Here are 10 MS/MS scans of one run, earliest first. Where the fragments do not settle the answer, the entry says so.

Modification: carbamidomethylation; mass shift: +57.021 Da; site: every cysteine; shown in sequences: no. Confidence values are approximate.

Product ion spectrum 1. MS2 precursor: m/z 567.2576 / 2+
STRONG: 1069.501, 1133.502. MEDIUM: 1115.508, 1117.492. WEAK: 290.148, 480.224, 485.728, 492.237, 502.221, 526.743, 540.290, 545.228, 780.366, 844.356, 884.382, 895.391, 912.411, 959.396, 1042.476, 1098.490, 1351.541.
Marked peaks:
290.15	y2
844.36	b8
959.40	b9
780.37	b8-CH4SO
895.39	b9-CH4SO
1133.50	precursor
Top hit: APARGDM[+15.9949]EDR (prob. 0.60)

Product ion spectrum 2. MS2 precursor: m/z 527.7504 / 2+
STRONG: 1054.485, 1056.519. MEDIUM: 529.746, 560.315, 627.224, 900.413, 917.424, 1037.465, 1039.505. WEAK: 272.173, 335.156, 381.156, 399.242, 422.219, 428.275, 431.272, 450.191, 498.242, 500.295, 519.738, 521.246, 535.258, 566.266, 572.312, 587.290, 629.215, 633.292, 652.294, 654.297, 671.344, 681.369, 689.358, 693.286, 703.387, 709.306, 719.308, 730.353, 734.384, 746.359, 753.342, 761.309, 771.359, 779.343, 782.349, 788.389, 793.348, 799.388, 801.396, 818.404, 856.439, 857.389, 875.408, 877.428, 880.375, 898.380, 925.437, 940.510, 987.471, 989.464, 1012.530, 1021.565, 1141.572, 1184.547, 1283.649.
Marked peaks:
272.17	y2
428.28	y3
788.39	y6
917.42	y7
381.16	b3
627.22	b5
880.38	b7
771.36	y6-NH3
900.41	y7-NH3
1054.49	precursor
Top hit: HENMDRPR (prob. 0.90)
Formula: C41H67N17O14S
Calculated mass: 1053.4774 Da
Precursor mass error: +8.4 ppm
Cleavages seen: 6 of 7
Stretches of unproven order: M4-D5

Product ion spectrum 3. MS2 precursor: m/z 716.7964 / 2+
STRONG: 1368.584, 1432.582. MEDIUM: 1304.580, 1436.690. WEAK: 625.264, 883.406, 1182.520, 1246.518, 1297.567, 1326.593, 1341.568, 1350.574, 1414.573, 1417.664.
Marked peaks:
883.41	y6
1246.52	y9
1182.52	y9-CH4SO
1432.58	precursor
Top hit: ADM[+15.9949]TDEEFM[+15.9949]RR (prob. 0.60)

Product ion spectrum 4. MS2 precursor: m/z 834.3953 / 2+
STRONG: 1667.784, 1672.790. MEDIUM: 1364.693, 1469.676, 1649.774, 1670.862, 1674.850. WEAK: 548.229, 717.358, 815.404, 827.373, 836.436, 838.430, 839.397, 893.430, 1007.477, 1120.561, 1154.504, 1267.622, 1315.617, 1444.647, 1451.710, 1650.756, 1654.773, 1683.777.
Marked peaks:
893.43	y8
1007.48	y9
1120.56	y10
1267.62	y11
1364.69	y12
1451.71	y13
548.23	b5
717.36	y13-H2O++
1667.78	precursor
Top hit: ESSPFINSTDTEKGR (prob. 0.90)
Formula: C69H110N20O28
Calculated mass: 1666.7798 Da
Precursor mass error: -2.3 ppm
Cleavages seen: 6 of 14
Stretches of unproven order: E1-S2, S8-R15

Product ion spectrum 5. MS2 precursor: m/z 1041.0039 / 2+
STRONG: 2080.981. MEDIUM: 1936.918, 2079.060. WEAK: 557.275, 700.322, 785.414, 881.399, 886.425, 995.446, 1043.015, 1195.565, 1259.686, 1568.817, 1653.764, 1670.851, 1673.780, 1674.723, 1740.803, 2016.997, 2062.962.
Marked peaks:
881.40	y8
995.45	y9
1195.57	y11
1653.76	y16
1740.80	y17
1936.92	y19
700.32	b8
886.43	b10
2080.98	precursor
Top hit: GSPVSQGSSVSLNSNDSAM[+15.9949]LK (prob. 0.90)
Formula: C83H141N25O35S
Calculated mass: 2079.9743 Da
Precursor mass error: +9.1 ppm
Cleavages seen: 7 of 20
Stretches of unproven order: G1-S2, P3-V4, Q6-S8, S9-V10, S11-L12, S14-K21

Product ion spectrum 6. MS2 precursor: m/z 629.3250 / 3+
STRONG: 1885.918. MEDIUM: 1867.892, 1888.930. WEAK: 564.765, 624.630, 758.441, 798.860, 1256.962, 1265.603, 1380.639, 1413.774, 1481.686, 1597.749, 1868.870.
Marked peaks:
758.44	y6
1413.77	y11
564.77	b9++
Top hit: EEVDVRREDLVEEIR (prob. 0.60)

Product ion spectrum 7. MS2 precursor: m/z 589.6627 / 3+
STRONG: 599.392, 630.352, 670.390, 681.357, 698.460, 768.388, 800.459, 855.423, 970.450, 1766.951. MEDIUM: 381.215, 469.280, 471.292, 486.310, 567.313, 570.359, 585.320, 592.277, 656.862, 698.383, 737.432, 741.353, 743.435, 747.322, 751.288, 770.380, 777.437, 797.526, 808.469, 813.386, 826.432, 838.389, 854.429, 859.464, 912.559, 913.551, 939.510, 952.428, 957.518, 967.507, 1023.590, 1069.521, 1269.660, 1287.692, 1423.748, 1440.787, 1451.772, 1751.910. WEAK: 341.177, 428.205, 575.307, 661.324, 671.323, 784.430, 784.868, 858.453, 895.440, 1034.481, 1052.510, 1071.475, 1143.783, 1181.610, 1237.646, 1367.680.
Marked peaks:
381.22	y3
567.31	y5
681.36	y6
341.18	y6++
768.39	y7
855.42	y8
970.45	y9
1069.52	y10
486.31	b4
599.39	b5
698.46	b6
797.53	b7
912.56	b8
1287.69	b12
838.39	y8-NH3
952.43	y9-H2O
469.28	b4-NH3
1440.79	b14-NH3
Top hit: KPLFIVVDSSNSVAYK (prob. 0.99)
Formula: C82H131N19O24
Calculated mass: 1765.9614 Da
Precursor mass error: +2.7 ppm
Cleavages seen: 10 of 15
Stretches of unproven order: K1-F4, A14-K16
Likely co-fragmented peptide: KGVNLPGAAVDLPAVSEK [z=3] - b8 737.43, y7 743.44, b9 808.47, y8 858.45

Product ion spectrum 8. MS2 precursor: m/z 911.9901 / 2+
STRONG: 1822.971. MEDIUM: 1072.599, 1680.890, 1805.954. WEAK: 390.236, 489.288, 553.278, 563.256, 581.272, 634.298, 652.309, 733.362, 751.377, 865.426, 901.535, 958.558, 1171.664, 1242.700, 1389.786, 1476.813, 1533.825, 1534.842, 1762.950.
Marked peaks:
390.24	y3
901.54	y8
958.56	y9
1072.60	y10
1171.66	y11
1242.70	y12
1389.79	y13
1476.81	y14
1533.83	y15
1680.89	y16
581.27	b6
652.31	b7
751.38	b8
865.43	b9
563.26	b6-H2O
634.30	b7-H2O
733.36	b8-H2O
553.28	a6
1822.97	precursor
Top hit: AAFGSFAVNGPTTLVDKK (prob. 0.99)
Formula: C83H131N21O25
Calculated mass: 1821.9625 Da
Precursor mass error: +1.7 ppm
Cleavages seen: 10 of 17
Stretches of unproven order: P11-V15, D16-K18

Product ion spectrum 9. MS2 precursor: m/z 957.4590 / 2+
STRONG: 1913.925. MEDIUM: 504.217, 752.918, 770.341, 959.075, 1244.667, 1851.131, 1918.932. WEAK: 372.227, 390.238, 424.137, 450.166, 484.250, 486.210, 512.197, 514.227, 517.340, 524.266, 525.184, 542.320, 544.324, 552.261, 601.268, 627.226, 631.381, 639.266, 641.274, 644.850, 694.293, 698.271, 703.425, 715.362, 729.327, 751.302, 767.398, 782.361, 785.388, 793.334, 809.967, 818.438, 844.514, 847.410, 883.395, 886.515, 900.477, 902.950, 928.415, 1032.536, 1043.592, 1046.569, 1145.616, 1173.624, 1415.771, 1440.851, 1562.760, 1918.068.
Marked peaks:
517.34	y4
818.44	y7
1032.54	y9
1145.62	y10
1562.76	y14
512.20	b4
627.23	b5
698.27	b6
900.48	y8-NH3
Top hit: GFFCDAALDVDGETLRK (prob. 0.90)
Formula: C83H128N22O28S
Calculated mass: 1912.8989 Da
Precursor mass error: +2.4 ppm
Cleavages seen: 8 of 16
Stretches of unproven order: G1-F3, D9-V10, D11-E13, T14-K17

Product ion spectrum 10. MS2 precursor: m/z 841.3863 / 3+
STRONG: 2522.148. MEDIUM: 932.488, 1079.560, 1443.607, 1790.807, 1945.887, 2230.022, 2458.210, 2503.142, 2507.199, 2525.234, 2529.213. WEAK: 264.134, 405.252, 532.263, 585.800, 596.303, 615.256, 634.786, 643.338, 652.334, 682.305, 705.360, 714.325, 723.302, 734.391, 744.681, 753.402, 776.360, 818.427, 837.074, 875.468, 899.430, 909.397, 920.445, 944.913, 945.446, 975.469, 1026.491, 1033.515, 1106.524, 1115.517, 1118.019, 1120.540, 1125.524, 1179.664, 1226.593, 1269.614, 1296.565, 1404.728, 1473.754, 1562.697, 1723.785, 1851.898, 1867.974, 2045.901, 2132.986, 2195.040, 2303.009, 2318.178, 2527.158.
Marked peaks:
705.36	y6
875.47	y8
932.49	y9
1079.56	y10
1226.59	y11
1296.57	b10
1443.61	b11
909.40	b15++
2045.90	b17
2522.15	precursor
Top hit: YRLWVDSCSEM[+15.9949]FGGLDICAVK (prob. 0.90)
Formula: C110H168N28O34S3
Calculated mass: 2521.1440 Da
Precursor mass error: -2.7 ppm
Cleavages seen: 6 of 20
Stretches of unproven order: Y1-E10, G14-L15, D16-I17, C18-K21

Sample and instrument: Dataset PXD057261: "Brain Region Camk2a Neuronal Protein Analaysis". Sample source (organism): Mus musculus. Camk2a+ excitatory neurons in mice were labelled in vivo with a cell-type-specific BONCAT tool (mutant PheRS expressed under Camk2a-Cre), brain regions were dissected, and labelled nascent proteins were enriched and analysed by LC-MS. These runs compare cortex from a BONCAT transgenic mouse with a wild-type background control to identify labelled neuronal proteins. Brain tissue sonicated in urea/SDS lysis buffer, lipid and nucleic acid removal, pre-clearing, enrichment of azide-labelled proteins on DBCO agarose beads, digestion, desalting; nanoElute C18 25 cm, 32 min gradient, timsTOF Pro DDA-PASEF. Enzyme used for proteolysis: trypsin. Which instrument? timsTOF Pro.